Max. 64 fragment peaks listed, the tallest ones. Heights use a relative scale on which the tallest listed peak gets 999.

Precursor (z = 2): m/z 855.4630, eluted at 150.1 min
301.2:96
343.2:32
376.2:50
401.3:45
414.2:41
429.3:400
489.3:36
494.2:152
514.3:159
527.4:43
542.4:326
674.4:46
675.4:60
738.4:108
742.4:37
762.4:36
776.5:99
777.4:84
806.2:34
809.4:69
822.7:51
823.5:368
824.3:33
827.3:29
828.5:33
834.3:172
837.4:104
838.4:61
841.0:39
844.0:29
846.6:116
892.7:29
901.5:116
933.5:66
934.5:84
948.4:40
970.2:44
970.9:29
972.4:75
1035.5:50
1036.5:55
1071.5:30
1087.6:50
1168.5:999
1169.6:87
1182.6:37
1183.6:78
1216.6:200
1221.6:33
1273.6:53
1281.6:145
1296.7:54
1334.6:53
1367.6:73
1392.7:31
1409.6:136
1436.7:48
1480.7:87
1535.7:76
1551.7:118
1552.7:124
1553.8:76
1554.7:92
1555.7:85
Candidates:
1) (+229.16)-AQIPVYWEGYVR [firm]
Modifications: a TMT 6/10/11-plex tag on the N-terminus
Molecular formula: C79[13C]4H121N18[15N]O20
Calculated mass: 1708.9140 Da
Backbone bonds with an ion: 11 of 11
Protein match: Transmembrane protein 70, mitochondrial (TMEM70, Q9BUB7)
Protein positions: 69-80
Protein's organism: Homo sapiens
Measured neutral mass: 1708.911 Da
Annotation: b(1)+ (301.2), a(2)+ (401.3), b(2)+ (429.3), y(4)+ (494.2), a(3)+ (514.3), b(3)+ (542.4), b(5)+ (738.4), y(6)+ (809.4), p-H2O++ (846.6), b(6)+ (901.5), y(7)+ (972.4), y(8)+ (1071.5), b(7)+ (1087.6), y(9)+ (1168.5), y(9)+ iso1 (1169.6), b(8)+ (1216.6), b(9)+ (1273.6), y(10)+ (1281.6), y(11)-NH3+ (1392.7), y(11)+ (1409.6), b(10)+ (1436.7), b(11)+ (1535.7)

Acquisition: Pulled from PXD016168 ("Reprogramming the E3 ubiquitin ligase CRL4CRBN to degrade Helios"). The sample analysed here came from Homo sapiens. The sample: run type: fraction series; strain: Jurkat; material: cells; health: T-cell acute lymphoblastic leukemia cell line; time: 4 hours; tmt channels: vehicle (DMSO) x3, ALV1 1 µM, ALV2 1 µM; fraction: 4. Enzyme: trypsin. For these measurements the instrument was Orbitrap Fusion Lumos and fragmentation was done by CID. Low-resolution MS/MS; allow 0.5 m/z on fragment masses.